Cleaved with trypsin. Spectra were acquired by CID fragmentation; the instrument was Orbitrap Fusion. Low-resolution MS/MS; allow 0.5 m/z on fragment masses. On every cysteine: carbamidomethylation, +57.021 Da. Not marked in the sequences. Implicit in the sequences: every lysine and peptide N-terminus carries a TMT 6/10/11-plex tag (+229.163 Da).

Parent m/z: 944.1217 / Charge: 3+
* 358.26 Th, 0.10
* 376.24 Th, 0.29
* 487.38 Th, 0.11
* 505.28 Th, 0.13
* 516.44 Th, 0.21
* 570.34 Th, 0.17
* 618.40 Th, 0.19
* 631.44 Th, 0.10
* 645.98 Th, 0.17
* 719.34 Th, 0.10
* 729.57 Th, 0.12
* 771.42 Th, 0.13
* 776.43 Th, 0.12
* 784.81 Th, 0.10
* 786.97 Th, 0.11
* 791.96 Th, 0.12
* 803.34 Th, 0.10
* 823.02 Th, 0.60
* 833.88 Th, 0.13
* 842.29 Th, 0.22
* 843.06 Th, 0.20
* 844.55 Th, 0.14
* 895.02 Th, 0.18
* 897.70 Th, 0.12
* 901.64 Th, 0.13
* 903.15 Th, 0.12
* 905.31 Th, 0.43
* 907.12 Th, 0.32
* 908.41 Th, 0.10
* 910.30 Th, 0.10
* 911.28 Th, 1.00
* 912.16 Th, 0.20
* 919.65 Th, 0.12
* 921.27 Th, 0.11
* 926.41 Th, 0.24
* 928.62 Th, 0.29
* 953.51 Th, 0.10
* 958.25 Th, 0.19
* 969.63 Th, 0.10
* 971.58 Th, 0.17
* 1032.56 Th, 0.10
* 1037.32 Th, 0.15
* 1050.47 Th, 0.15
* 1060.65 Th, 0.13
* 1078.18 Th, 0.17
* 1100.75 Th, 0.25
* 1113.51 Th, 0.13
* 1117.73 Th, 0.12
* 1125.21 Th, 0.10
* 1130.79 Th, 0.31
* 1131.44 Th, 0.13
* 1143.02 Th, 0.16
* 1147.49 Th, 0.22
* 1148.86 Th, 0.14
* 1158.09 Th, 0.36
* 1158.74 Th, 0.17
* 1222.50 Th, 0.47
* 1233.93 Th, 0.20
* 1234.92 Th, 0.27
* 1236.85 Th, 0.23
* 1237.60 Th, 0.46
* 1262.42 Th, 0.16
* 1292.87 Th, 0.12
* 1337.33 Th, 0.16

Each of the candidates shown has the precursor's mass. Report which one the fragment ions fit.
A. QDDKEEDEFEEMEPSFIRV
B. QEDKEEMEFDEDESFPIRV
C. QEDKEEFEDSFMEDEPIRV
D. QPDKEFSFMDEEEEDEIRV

QPDKEFSFMDEEEEDEIRV, option D. The number of matched b and y ions is 5 for A, 6 for B, 5 for C and 17 for D.

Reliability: near certain, 99%
Matched peaks: b1 (358.26); y4 (516.44); b3 (570.34); y5 (631.44); b7++ (645.98); b9++ (784.81); b18+++ (905.31); b11++ (907.12); b12++ (971.58); b14++ (1100.75); y16++ (1130.79); y9 (1147.49); b15++ (1158.09); b16++ (1222.50); y10 (1262.42)